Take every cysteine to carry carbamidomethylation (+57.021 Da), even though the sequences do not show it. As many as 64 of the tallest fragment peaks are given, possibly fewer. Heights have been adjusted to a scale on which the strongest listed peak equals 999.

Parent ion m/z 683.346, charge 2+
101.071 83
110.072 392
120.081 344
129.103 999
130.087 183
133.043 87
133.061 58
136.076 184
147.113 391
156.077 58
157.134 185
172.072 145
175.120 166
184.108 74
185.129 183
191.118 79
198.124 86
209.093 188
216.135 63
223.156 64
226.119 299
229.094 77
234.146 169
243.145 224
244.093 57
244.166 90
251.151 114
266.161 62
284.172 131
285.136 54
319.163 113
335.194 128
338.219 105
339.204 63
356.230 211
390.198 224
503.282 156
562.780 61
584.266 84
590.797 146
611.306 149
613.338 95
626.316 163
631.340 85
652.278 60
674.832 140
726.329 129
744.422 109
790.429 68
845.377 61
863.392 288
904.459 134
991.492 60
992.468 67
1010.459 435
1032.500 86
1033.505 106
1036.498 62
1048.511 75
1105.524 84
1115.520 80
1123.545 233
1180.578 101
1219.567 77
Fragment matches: y1 (147.113) | y2 (234.146) | y3 (335.194) | y5 (611.306) | y6 (726.329) | y7 (863.392) | y8 (1010.459) | y9 (1123.545) | b2 (243.145) | b3 (356.230) | b10 (1219.567) | y1-H2O (129.103) | y1-NH3 (130.087) | y2-H2O (216.135) | y7-H2O (845.377) | y9-H2O (1105.524) | b2-NH3 (226.119) | b3-H2O (338.219) | b3-NH3 (339.204) | b9-NH3 (1115.520) | p-NH3++ (674.832) | FH internal (285.136) | immonium H (110.072) | immonium F (120.081)
Hits:
- NKLFHDFETSK: 99%
Share of listed intensity explained: 56%; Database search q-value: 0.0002

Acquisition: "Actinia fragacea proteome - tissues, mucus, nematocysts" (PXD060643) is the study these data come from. organism=Actinia fragacea. Cleavage enzyme: trypsin. Peptides were fragmented with HCD and the spectra were recorded on Q Exactive HF.